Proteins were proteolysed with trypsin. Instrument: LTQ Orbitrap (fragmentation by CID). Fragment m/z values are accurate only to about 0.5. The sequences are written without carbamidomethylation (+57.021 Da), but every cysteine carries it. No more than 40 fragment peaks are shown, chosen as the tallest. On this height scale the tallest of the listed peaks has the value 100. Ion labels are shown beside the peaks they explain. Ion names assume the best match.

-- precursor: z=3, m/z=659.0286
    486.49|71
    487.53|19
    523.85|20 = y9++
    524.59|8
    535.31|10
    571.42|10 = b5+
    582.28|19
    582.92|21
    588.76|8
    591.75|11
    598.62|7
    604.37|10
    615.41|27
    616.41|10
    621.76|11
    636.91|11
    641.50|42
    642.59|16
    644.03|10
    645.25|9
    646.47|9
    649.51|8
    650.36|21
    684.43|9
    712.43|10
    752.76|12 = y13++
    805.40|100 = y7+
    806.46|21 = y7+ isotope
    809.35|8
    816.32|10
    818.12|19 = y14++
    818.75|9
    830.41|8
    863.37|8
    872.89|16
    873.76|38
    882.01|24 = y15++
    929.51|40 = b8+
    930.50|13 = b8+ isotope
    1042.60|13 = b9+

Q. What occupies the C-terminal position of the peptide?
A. K = lysine.

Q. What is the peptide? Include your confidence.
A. IVQMVKDDLKPSEIMTK
Certainty: 0.99
Also possible: none

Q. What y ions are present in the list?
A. y7, y9, y13, y14 and y15.